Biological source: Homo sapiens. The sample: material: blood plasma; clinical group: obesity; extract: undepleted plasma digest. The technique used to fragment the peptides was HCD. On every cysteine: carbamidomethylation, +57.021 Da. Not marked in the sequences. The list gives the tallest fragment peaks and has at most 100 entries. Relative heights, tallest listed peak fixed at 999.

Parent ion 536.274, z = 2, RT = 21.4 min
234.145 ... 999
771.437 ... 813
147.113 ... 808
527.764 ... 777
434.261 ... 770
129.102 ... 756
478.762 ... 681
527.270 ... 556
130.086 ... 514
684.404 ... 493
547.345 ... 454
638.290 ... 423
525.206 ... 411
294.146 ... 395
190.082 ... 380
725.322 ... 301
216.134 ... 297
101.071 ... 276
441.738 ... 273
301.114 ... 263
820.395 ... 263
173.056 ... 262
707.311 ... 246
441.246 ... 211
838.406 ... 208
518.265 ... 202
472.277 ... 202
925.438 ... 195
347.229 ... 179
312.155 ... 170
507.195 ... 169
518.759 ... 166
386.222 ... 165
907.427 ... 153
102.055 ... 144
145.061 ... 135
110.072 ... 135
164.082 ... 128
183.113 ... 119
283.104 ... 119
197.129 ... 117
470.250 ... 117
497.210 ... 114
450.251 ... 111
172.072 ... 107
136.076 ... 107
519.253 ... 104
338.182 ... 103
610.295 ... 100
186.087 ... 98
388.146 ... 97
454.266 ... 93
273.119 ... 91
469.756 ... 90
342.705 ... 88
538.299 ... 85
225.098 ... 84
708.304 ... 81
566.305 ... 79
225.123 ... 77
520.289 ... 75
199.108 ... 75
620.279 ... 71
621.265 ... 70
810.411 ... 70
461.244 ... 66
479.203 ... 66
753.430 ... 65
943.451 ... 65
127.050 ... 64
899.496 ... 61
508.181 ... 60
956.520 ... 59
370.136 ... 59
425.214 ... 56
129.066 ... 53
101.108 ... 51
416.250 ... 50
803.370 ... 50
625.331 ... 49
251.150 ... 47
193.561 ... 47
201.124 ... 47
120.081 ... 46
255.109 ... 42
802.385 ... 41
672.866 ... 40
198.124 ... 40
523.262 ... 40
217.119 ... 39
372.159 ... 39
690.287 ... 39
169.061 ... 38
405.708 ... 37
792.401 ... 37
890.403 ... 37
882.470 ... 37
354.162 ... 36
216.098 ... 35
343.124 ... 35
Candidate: N[Deamidated]GQSHISLSK
Estimated probability: 0.99
Modifications: deamidation on N1
Elemental formula: C44H74N14O17
Theoretical neutral mass: 1070.5356 Da
Share of listed intensity explained: 79%
Bond coverage: 9 of 9
Observed mass: 1070.533 Da
Labelled peaks:
y2: 234.145
y7: 771.437
y1: 147.113
precursor-NH3^2: 527.764
y4: 434.261
y1-H2O: 129.102
y9^2: 478.762
precursor-H2O^2: 527.270
y1-NH3: 130.086
y6: 684.404
y5: 547.345
b6: 638.290
b5: 525.206
b7: 725.322
y2-H2O: 216.134
Imm-Q: 101.071
y8-NH3^2: 441.738
b3: 301.114
b8-H2O: 820.395
b2: 173.056
b7-H2O: 707.311
y8-H2O^2: 441.246
b8: 838.406
b9: 925.438
y3: 347.229
b5-H2O: 507.195
y7^2: 386.222
b9-H2O: 907.427
a2: 145.061
Imm-H: 110.072
internal-IS-H2O: 183.113
b3-H2O: 283.104
y9-NH3^2: 470.250
a5: 497.210
y8^2: 450.251
internal-SHI: 338.182
a6: 610.295
internal-GQ: 186.087
b4: 388.146
a3: 273.119
y9-H2O^2: 469.756
y6^2: 342.705
internal-SH: 225.098
b6-H2O: 620.279
b6-NH3: 621.265
a8: 810.411
y7-H2O: 753.430
y8: 899.496
b5-NH3: 508.181
y9: 956.520
b4-H2O: 370.136
internal-SHIS: 425.214
Imm-K: 101.108
y4-H2O: 416.250
internal-HI: 251.150
internal-IS: 201.124
y2-NH3: 217.119
y8-NH3: 882.470
b7-H2O^2: 354.162
internal-QS: 216.098